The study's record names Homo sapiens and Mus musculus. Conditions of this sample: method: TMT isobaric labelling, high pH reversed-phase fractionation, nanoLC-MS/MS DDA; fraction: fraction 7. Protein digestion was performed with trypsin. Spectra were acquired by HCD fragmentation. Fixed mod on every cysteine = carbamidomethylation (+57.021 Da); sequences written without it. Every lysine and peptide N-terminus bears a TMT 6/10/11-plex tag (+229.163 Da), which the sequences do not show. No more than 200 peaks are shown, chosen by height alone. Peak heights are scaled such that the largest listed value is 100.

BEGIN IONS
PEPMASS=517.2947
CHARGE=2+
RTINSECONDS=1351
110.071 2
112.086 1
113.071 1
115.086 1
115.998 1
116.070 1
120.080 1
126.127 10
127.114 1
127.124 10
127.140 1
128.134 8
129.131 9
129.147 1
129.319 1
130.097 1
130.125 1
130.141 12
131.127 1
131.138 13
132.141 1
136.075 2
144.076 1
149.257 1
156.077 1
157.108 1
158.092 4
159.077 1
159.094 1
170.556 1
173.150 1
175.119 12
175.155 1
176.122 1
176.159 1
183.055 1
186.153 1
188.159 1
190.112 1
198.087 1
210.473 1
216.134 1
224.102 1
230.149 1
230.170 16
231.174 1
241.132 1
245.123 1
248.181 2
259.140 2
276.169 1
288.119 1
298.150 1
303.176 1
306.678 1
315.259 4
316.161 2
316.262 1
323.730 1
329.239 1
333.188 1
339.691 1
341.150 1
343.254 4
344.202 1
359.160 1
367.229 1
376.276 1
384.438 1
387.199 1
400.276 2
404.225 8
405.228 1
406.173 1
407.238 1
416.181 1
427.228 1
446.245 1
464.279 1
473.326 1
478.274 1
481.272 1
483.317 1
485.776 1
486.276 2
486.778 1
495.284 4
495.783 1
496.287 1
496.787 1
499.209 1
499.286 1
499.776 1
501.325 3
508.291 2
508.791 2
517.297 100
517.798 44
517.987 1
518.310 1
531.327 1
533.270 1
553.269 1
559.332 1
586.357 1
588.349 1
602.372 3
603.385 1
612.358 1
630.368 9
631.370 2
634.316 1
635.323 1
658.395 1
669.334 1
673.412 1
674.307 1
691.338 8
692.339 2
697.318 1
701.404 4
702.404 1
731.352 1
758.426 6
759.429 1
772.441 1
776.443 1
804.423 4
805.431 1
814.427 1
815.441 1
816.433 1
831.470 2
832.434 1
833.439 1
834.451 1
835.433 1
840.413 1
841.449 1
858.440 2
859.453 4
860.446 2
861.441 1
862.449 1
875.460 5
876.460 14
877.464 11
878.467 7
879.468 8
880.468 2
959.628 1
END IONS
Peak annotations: 517.297 is p^2, 517.798 is p^2 M+1, 230.170 is cleaved tag, 131.138 is reporter, 130.141 is reporter, 175.119 is y1, 126.127 is reporter, 127.124 is reporter, 630.368 is b4, 129.131 is reporter, 128.134 is reporter, 404.225 is y4, 691.338 is y7, 758.426 is b6, 158.092 is y1-17, 315.259 is a1, 343.254 is b1, 701.404 is b5, 501.325 is b3, 602.372 is a4, 508.291 is p-18^2, 259.140 is y2-17, 631.370 is b4 M+1, 400.276 is b2, 508.791 is p-18^2 M+1, 316.161 is y3-17, 692.339 is y7 M+1, 405.228 is y4 M+1, 387.199 is y4-17, 759.429 is b6 M+1, 112.086 is imm R-17, 231.174 is cleaved tag M+1, 634.316 is y6, 702.404 is b5 M+1, 333.188 is y3, 673.412 is a5, 316.262 is a1 M+1, 473.326 is a3, 176.122 is y1 M+1, 159.077 is GT internal, 159.094 is y1-17 M+1, 612.358 is b4-18, 483.317 is b3-18, 288.119 is GTE internal, 157.108 is y1-18, 635.323 is y6 M+1, 674.307 is y7-17, 276.169 is y2, 533.270 is y5, 132.141 is reporter M+1, 127.140 is reporter
Best match: IGTEAGTR
Probability: 0.99
Molecular formula: C40[13C]4H77N12[15N]O15
Calculated monoisotopic mass: 1032.5767 Da
Error: -1.8 ppm
Matched intensity: 72%
Backbone bonds with an ion: 7 of 7
Stretches of unproven order: none